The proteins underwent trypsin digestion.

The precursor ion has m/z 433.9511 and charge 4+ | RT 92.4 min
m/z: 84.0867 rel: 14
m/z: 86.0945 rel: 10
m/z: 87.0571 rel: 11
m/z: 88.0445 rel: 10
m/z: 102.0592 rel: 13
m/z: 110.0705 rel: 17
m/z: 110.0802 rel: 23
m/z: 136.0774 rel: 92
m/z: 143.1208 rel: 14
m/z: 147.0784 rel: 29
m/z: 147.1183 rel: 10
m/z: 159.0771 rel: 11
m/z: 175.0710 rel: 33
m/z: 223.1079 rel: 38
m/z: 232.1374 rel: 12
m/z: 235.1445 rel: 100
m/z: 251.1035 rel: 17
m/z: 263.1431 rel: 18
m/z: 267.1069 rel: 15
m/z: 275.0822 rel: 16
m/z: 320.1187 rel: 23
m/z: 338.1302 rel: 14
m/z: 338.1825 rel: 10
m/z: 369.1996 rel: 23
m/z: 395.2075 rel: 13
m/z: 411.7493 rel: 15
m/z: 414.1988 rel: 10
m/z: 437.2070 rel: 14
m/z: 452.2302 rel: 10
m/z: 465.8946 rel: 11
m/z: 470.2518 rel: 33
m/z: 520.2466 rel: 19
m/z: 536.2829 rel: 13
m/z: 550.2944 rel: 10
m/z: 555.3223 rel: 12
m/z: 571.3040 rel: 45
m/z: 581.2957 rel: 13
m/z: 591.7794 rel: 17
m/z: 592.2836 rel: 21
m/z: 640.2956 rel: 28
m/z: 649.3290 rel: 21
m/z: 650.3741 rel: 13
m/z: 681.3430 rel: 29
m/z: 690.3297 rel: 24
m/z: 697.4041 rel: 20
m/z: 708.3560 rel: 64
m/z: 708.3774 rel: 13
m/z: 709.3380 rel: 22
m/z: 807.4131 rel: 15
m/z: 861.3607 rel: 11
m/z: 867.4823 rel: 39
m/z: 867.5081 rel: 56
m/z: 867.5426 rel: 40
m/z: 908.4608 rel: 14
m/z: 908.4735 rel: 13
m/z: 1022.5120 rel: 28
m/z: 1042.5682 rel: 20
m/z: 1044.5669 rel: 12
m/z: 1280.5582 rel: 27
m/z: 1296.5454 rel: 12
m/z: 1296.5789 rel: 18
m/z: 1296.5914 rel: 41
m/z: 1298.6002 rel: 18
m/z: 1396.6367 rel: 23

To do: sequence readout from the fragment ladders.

Taking the precursor at m/z 433.9511 with its charge of 4+, we get a neutral mass of 1731.775 Da.

With water plus a proton (19.018) as the starting point, the y ladder from the C-terminus reads:
y2 232.1374: +213.1196 = a gap that fits G + R, or N + V (order open)
y3 369.1996: +137.0622 = H
y4 470.2518: +101.0522 = T
y5 571.3040: +101.0522 = T
y6 708.3560: +137.0520 = H
y7 807.4131: +99.0571 = V
y8 908.4735: +101.0604 = T
y9 1022.5120: +114.0385 = N
y11 1296.5914: +274.0794 = a gap that fits C(+57.02) + N (order open)
Subtract the last y ion from the whole peptide (MH+): 436.19 = a gap of unknown composition

With a proton (1.007) as the starting point, the b ladder from the N-terminus reads:
b2 175.0710: +174.0637 = maybe S + S
b3 338.1302: +163.0592 = Y
b4 437.2070: +99.0768 = V

Putting the steps together: [174.0637 Da]YV[274.0794 Da]NTVHTTH[213.1196 Da]. This is not a full sequence.

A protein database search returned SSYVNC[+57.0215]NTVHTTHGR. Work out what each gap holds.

174.0637 = SS (calculated 174.064)
274.0794 = NC[+57.0215] (calculated 274.074)
213.1196 = GR (calculated 213.123)
Peptide mass: 1731.775 Da (calculated).

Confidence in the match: 99%
Peak labels: 87.06 imm. N, 110.07 imm. H, 136.08 imm. Y, 147.08 a2, 175.07 b2, 223.11 int(SY-28), 232.14 y2, 251.10 int(SY), 275.08 int(NC[+57.0215]), 320.12 b3-18, 338.13 b3, 338.18 int(TVH), 369.20 y3, 395.21 y7-18^2, 437.21 b4, 452.23 y4-18, 465.89 y12^3, 470.25 y4, 520.25 y13^3, 571.30 y5, 591.78 y10^2, 592.28 y10^2 iso1, 640.30 y11-17^2, 690.33 y6-18, 708.36 y6, 807.41 y7, 908.47 y8, 1022.51 y9, 1296.59 y11